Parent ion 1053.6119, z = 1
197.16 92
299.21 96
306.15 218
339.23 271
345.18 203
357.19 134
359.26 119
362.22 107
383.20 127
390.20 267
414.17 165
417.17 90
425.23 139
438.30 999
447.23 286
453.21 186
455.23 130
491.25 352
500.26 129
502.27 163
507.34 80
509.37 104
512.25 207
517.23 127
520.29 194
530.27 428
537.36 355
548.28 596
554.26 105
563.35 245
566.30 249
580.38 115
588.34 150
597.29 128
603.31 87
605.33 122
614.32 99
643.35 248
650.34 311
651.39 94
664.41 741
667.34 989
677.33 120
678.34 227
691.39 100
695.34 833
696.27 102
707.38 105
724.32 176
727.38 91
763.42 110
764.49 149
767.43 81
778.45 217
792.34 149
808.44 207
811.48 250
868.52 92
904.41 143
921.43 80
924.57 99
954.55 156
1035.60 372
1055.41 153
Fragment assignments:
y(3): 359.26
y(5): 563.35
y(6): 664.41
y(7): 811.48
y(8): 924.57
b(3): 390.20
b(4): 491.25
b(5): 548.28
b(6): 695.34
b(7): 808.44
b(5)-H2O: 530.27
b(6)-H2O: 677.33
a(3): 362.22
a(5): 520.29
a(6): 667.34
precursor-H2O: 1035.60
internal-FTG: 306.15
internal-FTGF: 453.21
Suggested sequence: ELFTGFIKV (confident)
Mods: none
Monoisotopic mass: 1052.5906 Da
Intensity explained: 45%
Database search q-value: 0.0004
Observed mass: 1052.605 Da
Order not fixed by the main ion series: K8-V9

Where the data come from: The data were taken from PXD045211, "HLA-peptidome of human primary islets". The origin of the sample is Homo sapiens. Take into account that no protease digestion was applied to these peptides. The mass spectrometer was timsTOF SCP.